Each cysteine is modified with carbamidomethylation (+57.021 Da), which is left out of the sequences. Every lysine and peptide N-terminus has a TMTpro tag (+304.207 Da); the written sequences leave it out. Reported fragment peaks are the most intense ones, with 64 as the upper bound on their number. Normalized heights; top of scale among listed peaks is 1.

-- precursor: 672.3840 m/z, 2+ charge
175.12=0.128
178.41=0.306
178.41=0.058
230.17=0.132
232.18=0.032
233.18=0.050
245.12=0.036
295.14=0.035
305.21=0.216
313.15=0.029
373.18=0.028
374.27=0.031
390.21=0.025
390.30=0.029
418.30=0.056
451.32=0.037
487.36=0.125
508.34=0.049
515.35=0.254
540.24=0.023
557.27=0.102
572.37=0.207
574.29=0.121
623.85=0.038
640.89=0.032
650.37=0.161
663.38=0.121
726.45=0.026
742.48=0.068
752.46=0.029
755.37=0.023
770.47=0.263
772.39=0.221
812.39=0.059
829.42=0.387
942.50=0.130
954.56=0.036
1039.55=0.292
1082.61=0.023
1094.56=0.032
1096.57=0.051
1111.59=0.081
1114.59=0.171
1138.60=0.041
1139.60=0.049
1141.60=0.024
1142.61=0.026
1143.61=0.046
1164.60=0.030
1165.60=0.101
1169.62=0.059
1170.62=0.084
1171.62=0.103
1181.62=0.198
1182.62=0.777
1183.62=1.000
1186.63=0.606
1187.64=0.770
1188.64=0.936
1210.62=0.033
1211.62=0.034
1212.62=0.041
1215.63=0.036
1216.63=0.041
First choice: PLGPTPSQSR
ID confidence: confident, 99%
Other contenders: none in contention
Modified residues: only the fixed ones
Calculated mass: 1342.7530 Da
From protein: Solute carrier family 12 member 2 (SLC12A2, P55011)
Location: 71-80
Precursor neutral mass: 1342.753 Da
Interpreted peaks: y1 (175.12); y2-NH3 (245.12); PSQ-H2O internal (295.14); whole tag (305.21); PSQ internal (313.15); y3-NH3 (373.18); a1 (374.27); y3 (390.21); a2 (487.36); b2 (515.35); y5-NH3 (557.27); b3 (572.37); y5 (574.29); precursor-H2O++ (663.38); a5 (742.48); b5-H2O (752.46); y7-NH3 (755.37); b5 (770.47); y7 (772.39); y8-NH3 (812.39); y8 (829.42); y9 (942.50); b7 (954.56); b8 (1082.61)

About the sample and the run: The analysed material came from Homo sapiens. Recorded for this sample: strain: HCT116; material: cell lysate; extract: soluble fraction after 48-58 °C heat gradient; multiplexed treatments: water control, O-acetyl-ADP-ribose, ADP-ribose, nicotinamide, NAD, AMP (1 mM each). Peptides were generated by digestion with trypsin. The mass spectrometer used was Orbitrap Fusion Lumos, with HCD as the fragmentation method.